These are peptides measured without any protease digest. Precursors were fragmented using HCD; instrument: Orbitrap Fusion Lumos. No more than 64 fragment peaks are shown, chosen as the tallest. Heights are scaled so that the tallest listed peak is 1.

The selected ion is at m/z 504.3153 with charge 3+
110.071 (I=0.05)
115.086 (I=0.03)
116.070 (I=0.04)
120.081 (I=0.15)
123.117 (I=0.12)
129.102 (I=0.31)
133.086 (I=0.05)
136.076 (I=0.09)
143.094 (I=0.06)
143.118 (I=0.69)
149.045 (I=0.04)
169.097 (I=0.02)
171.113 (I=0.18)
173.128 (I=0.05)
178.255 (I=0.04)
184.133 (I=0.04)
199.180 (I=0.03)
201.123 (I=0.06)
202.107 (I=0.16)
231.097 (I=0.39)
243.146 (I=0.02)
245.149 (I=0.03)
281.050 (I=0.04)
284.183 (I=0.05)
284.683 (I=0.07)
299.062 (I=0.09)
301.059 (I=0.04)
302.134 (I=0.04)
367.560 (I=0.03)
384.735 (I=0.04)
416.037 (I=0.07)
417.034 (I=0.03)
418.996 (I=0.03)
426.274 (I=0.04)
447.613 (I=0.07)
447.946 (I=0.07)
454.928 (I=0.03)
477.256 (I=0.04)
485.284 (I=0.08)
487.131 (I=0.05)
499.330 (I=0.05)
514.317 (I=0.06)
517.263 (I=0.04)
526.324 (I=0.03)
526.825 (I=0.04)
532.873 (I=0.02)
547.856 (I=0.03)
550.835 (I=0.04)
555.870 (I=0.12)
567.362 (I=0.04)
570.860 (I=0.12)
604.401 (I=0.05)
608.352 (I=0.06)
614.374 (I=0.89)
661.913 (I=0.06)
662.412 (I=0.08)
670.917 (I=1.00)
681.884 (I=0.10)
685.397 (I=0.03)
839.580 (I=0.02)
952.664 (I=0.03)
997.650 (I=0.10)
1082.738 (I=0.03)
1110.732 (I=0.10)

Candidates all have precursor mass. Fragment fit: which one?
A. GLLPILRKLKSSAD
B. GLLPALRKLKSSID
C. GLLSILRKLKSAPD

Candidate C, GLLSILRKLKSAPD. b and y ions matched: 3 for A, 3 for B and 8 for C.

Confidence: near certain
Peak annotations:
mz,ion
143.118,a2+
169.097,internal-AP
171.113,b2+
173.128,internal-LS-CO
201.123,internal-LS
231.097,y2+
302.134,y3+
447.613,y12+++
447.946,y12+++ iso1
514.317,y9++
517.263,y5+
570.860,y10++
614.374,y11++
661.913,y12-H2O++
662.412,y12-H2O++ iso1
670.917,y12++